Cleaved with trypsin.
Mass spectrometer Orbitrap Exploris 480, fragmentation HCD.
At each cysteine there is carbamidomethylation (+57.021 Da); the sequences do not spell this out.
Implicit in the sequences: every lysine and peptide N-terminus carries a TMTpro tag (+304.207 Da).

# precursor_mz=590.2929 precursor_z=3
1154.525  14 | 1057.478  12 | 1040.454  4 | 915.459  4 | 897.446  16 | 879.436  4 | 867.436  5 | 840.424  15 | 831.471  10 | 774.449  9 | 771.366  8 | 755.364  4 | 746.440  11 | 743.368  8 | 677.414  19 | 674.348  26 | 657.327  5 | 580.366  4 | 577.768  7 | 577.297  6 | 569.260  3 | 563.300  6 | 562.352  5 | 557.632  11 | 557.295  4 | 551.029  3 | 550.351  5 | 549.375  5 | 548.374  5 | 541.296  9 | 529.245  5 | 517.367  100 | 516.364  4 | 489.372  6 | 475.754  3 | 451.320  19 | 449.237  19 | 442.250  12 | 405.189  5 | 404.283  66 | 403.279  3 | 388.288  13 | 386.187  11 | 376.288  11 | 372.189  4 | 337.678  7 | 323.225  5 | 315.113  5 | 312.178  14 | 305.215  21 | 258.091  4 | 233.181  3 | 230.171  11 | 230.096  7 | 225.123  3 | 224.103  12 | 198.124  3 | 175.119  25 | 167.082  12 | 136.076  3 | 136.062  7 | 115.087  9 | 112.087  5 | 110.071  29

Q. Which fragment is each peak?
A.
m/z 110.071: imm. H
m/z 112.087: imm. R-17
m/z 175.119: y1
m/z 225.123: y3^2
m/z 230.096: internal PC-28
m/z 258.091: internal PC
m/z 305.215: cleaved tag
m/z 312.178: y2
m/z 315.113: internal PCG
m/z 337.678: y5^2
m/z 372.189: y6-98^2
m/z 376.288: a1
m/z 404.283: b1
m/z 449.237: y3
m/z 489.372: a2
m/z 517.367: b2
m/z 529.245: y9-98^2
m/z 557.632: prec-98^3
m/z 577.297: y4
m/z 577.768: y10-98^2
m/z 657.327: y5-17
m/z 674.348: y5
m/z 743.368: y6-98
m/z 774.449: b4
m/z 831.471: b5
m/z 840.424: y7-98
m/z 897.446: y8-98
m/z 1057.478: y9-98
m/z 1154.525: y10-98

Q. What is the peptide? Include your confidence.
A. {"VLPCGPS[+79.9663]PQHHR": "99%"}

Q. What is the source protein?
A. FYVE, RhoGEF and PH domain-containing protein 1 (FGD1, P98174), residues 76 to 87.

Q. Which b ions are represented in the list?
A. b1, b2, b4 and b5.

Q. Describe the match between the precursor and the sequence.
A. The error is +0.2 ppm, given a calculated m/z of 590.2928.